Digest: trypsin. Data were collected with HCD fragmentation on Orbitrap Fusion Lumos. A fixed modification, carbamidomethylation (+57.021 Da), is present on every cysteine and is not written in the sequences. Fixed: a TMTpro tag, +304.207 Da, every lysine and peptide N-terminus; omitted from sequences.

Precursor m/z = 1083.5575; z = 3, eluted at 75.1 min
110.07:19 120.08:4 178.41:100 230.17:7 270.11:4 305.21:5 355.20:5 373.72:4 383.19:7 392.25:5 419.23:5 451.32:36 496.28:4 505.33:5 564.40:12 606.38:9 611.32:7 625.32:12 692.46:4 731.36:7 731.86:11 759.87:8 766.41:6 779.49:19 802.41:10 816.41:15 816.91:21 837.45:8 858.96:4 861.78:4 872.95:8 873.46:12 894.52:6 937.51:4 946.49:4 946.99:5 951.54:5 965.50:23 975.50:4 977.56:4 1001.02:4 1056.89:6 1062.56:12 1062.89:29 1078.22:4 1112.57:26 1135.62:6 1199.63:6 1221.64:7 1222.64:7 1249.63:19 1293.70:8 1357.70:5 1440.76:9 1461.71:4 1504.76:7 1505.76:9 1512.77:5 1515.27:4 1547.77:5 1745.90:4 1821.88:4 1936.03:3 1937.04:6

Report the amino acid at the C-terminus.
Lysine, i.e. K.

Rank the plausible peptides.
SLTCAQFHPDGLIFGTGTM(ox)DSQIK (prob. 99%)

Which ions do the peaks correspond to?
451.32 y1 | 564.40 y2 | 692.46 y3 | 779.49 y4 | 894.52 y5 | 1199.63 y8 | 1357.70 y10 | 1504.76 y11 | 392.25 b1 | 505.33 b2 | 606.38 b3 | 766.41 b4 | 837.45 b5 | 965.50 b6 | 1112.57 b7 | 1249.63 b8 | 625.32 b8 2+ | 1461.71 b10 | 731.36 b10 2+ | 759.87 b11 2+ | 816.41 b12 2+ | 872.95 b13 2+ | 946.49 b14 2+ | 977.56 y6-CH4SO | 1135.62 y8-CH4SO | 1293.70 y10-CH4SO | 1440.76 y11-CH4SO | 1936.03 y16-CH4SO | 937.51 a6 | 1221.64 a8 | 270.11 int PDG | 383.19 int PDGL | 419.23 int IFGT | 496.28 int PDGLI | 110.07 imm H | 120.08 imm F | 305.21 intact tag | 731.86 b10 2+ 13C | 816.91 b12 2+ 13C | 873.46 b13 2+ 13C | 946.99 b14 2+ 13C | 1222.64 a8 13C | 1505.76 y11 13C | 1937.04 y16-CH4SO 13C